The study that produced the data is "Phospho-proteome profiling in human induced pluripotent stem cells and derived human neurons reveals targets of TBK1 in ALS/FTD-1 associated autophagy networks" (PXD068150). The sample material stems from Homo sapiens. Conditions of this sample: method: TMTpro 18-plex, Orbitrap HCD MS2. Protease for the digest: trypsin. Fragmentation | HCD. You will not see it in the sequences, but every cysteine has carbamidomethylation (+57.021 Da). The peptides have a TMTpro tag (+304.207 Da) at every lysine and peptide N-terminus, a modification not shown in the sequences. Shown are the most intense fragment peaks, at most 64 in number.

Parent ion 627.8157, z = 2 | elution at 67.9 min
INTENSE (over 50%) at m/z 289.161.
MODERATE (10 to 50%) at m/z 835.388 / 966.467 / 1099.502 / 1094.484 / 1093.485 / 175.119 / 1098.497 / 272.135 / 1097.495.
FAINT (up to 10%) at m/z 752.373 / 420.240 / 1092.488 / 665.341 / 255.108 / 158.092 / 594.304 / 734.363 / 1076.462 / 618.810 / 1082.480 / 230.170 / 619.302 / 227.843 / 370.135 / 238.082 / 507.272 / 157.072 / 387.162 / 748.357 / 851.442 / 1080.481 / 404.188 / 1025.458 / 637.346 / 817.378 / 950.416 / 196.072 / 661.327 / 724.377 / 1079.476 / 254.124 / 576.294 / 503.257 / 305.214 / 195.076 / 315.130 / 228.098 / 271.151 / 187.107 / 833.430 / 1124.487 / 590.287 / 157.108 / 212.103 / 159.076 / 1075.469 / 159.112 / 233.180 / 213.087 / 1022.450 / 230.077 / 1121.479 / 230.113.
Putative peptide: DSSASVDNR
Assignment confidence: 99%
Could also be: -
Calculated mass: 1253.6172 Da
Explained intensity: 62%
Cleavages seen: 8 of 8
Neutral mass: 1253.617 Da
Order taken from the database: none
Annotation: 175.119: y1, 289.161: y2, 404.188: y3, 503.257: y4, 590.287: y5, 661.327: y6, 748.357: y7, 835.388: y8, 420.240: b1, 507.272: b2, 594.304: b3, 665.341: b4, 752.373: b5, 851.442: b6, 966.467: b7, 157.108: y1-H2O, 158.092: y1-NH3, 271.151: y2-H2O, 272.135: y2-NH3, 387.162: y3-NH3, 817.378: y8-H2O, 576.294: b3-H2O, 734.363: b5-H2O, 833.430: b6-H2O, 637.346: a4, 724.377: a5, 618.810: prec-H2O++, 619.302: prec-NH3++, 159.076: int(SA), 159.112: int(SV-CO), 187.107: int(SV), 230.077: int(DN), 305.214: whole tag